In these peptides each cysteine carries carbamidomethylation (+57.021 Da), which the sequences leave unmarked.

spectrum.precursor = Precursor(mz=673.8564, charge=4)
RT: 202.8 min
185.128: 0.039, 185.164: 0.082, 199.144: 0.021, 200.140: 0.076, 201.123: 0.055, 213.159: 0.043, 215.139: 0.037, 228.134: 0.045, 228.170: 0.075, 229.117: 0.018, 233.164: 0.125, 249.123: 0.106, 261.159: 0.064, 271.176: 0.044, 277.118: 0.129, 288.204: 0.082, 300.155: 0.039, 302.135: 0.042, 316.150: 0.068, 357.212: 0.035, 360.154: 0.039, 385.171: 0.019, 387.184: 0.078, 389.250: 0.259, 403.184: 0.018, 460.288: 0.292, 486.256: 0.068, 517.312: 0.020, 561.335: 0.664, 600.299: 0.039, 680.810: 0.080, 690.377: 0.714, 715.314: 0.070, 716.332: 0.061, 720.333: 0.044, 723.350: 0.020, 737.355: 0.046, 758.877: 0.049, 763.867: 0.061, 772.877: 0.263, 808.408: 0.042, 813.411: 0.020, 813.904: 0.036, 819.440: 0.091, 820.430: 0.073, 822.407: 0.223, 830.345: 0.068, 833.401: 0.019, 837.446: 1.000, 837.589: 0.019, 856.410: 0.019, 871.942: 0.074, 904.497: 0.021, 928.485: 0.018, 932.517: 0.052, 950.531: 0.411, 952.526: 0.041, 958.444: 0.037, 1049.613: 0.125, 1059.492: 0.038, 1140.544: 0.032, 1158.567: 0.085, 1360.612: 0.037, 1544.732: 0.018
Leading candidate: VKENEDDKTVSDLAVVLFETATLR
Posterior probability: 99%
Monoisotopic mass: 2691.3967 Da; Mass error: -0.1 ppm; Bond coverage: 18 of 23; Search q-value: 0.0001; Source protein: Endoplasmin (HSP90B1, H0ZLS8); Protein positions: 699-722; Precursor neutral mass: 2691.396 Da; Order not shown by the fragments: V1-K2, N4-E5, S11-D12, L23-R24
Identified fragments:
837.446  y(7)
690.377  y(6)
561.335  y(5)
950.531  y(8)
460.288  y(4)
772.877  b(14)^2
389.250  y(3)
822.407  b(15)^2
277.118  int. FE
233.164  int. LF-CO
249.123  int. FE-CO
819.440  y(7)-H2O
1158.567  b(10)
185.164  int. VL-CO
288.204  y(2)
680.810  b(12)^2
387.184  int. SDLA
228.170  b(2)
871.942  b(16)^2
820.430  y(7)-NH3
830.345  b(7)
316.150  int. SDL
261.159  int. LF
763.867  b(14)-H2O^2
201.123  int. TV
932.517  y(8)-H2O
737.355  b(13)^2
271.176  y(2)-NH3
213.159  int. VL
302.135  int. VSD
185.128  int. LA
300.155  int. DLA
600.299  b(5)
1059.492  b(9)
215.139  int. TL
958.444  b(8)
1360.612  b(12)
813.904  b(15)-NH3^2
357.212  b(3)
1140.544  b(10)-H2O
199.144  int. VV
813.411  b(15)-H2O^2
229.117  int. DL
1544.732  b(14)
403.184  int. TVSD
928.485  b(17)^2

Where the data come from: Species sampled: Taeniopygia guttata. Recorded for this sample: run type: fraction series; extract: RIPA buffer protein extract, SDS-PAGE in-gel tryptic digest. Protein digestion was performed with trypsin. Acquisition details: instrument Q Exactive, fragmentation HCD.